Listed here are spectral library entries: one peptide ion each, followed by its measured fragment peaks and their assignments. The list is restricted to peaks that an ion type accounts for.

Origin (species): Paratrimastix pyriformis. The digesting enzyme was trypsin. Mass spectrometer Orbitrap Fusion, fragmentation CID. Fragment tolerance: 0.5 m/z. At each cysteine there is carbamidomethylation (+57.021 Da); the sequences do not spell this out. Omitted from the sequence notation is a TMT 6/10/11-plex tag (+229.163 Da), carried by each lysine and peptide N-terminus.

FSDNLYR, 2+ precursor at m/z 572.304
175.1 / 12 "y1+"
321.2 / 9 "y2-NH3+"
349.3 / 6 "a1+"
447.2 / 9 "b2-NH3+"
464.2 / 7 "b2+"
548.2 / 9 "y4-NH3+"
563.4 / 53 "precursor-H2O++"
565.3 / 100 "y4+"
566.3 / 12 "y4+ 13C"
579.3 / 60 "b3+"
693.3 / 21 "b4+"
767.4 / 11 "y6+"
778.4 / 7 "a5+"
806.4 / 45 "b5+"
969.4 / 29 "b6+"
ID confidence: confident

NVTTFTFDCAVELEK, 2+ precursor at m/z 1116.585
344.6 / 7 "b1+"
376.3 / 10 "y1+"
415.4 / 7 "a2+"
443.3 / 28 "b2+"
505.4 / 11 "y2+"
544.4 / 28 "b3+"
618.4 / 29 "y3+"
729.4 / 10 "y4-H2O+"
747.5 / 22 "y4+"
748.3 / 7 "y4+ 13C"
774.6 / 24 "b5-H2O+"
792.6 / 31 "b5+"
846.6 / 7 "y5+"
893.4 / 28 "b6+"
917.6 / 7 "y6+"
1022.6 / 16 "b7-H2O+"
1040.6 / 12 "b7+"
1059.8 / 13 "y7-H2O+"
1077.8 / 100 "y7+"
1107.9 / 19 "precursor-H2O++"
1138.7 / 9 "b8-NH3+"
1155.7 / 61 "b8+"
1192.8 / 39 "y8+"
1193.7 / 9 "y8+ 13C"
1315.9 / 10 "b9+"
1339.9 / 37 "y9+"
1386.7 / 14 "b10+"
1441.0 / 67 "y10+"
1441.9 / 11 "y10+ 13C"
1485.8 / 20 "b11+"
1587.9 / 31 "y11+"
1615.0 / 29 "b12+"
1688.9 / 31 "y12+"
1728.0 / 17 "b13+"
1790.0 / 61 "y13+"
1857.1 / 14 "b14+"
ID confidence: confident

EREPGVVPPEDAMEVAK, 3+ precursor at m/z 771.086
376.3 / 7 "y1+"
439.2 / 6 "y6++"
447.3 / 17 "y2+"
448.3 / 1 "y2+ 13C"
449.3 / 6 "b6++"
498.7 / 15 "b7++"
546.4 / 15 "y3+"
609.9 / 4 "y9++"
644.4 / 3 "b3+"
649.4 / 3 "y10-H2O++"
657.4 / 2 "y4-H2O+"
658.4 / 100 "y10++"
660.3 / 10 "b10++"
675.4 / 14 "y4+"
676.5 / 2 "y4+ 13C"
708.0 / 4 "y11++"
717.9 / 49 "b11++"
753.4 / 15 "b12++"
806.6 / 10 "y5+"
819.1 / 14 "b13++"
834.6 / 3 "y14++"
877.5 / 19 "y6+"
878.7 / 3 "y6+ 13C"
883.5 / 28 "b14++"
897.7 / 9 "b6+"
933.1 / 17 "b15++"
979.6 / 4 "b7-NH3+"
992.5 / 4 "y7+"
996.8 / 63 "b7+"
1121.6 / 1 "y8+"
1218.7 / 7 "y9+"
1219.9 / 2 "y9+ 13C"
1315.9 / 11 "y10+"
1316.9 / 2 "y10+ 13C"
ID confidence: confident